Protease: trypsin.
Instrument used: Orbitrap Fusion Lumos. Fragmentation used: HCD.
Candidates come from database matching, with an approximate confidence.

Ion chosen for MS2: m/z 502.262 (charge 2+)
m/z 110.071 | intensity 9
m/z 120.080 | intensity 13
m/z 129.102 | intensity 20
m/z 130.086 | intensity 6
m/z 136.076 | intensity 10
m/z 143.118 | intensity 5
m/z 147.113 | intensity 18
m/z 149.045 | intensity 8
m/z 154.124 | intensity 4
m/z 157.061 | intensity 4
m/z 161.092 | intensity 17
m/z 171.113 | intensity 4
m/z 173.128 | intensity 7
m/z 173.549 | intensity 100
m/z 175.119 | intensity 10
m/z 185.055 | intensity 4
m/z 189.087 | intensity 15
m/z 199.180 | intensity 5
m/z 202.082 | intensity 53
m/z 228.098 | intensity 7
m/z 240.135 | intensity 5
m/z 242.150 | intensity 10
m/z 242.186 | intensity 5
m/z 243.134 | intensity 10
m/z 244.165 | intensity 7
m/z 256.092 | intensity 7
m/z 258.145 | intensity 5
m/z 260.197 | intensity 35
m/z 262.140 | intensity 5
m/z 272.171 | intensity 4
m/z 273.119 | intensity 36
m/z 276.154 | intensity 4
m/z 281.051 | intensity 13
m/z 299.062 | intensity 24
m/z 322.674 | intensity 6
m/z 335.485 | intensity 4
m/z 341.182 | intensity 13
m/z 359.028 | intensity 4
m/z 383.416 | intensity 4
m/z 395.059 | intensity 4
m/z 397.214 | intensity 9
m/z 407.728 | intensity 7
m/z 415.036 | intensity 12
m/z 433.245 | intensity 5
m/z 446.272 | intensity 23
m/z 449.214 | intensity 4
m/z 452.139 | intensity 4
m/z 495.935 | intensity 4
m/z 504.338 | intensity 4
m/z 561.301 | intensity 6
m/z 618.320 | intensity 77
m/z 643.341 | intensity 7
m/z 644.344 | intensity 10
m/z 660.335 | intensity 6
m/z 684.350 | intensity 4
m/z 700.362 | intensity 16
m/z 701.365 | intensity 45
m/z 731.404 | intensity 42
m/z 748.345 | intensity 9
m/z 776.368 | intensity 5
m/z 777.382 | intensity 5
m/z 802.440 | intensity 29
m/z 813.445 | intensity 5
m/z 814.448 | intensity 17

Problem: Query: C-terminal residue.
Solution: Arginine [R].

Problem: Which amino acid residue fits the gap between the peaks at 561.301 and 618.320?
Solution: Taking the difference yields 57.019, in agreement with glycine (G), residue mass 57.021.

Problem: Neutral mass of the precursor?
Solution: That works out to 1002.509 Da: (m/z − 1.00728) × 2.

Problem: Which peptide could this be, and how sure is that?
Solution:
* SNALGDTGLR (confidence 0.99)

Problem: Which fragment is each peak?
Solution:
- y1, 175.119
- b2-NH3, 185.055
- b2, 202.082
- int. ALG, 242.150
- b3-NH3, 256.092
- b3, 273.119
- y4, 446.272
- y5, 561.301
- y6, 618.320
- y7, 731.404
- y8, 802.440

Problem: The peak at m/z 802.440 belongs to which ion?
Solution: The peak at m/z 802.440 belongs to y8, i.e. the last 8 residues (ALGDTGLR), charge 1+.

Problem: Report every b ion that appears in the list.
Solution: b2 and b3.

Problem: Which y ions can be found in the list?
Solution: y1, y4, y5, y6, y7 and y8.

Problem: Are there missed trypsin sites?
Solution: Zero missed sites.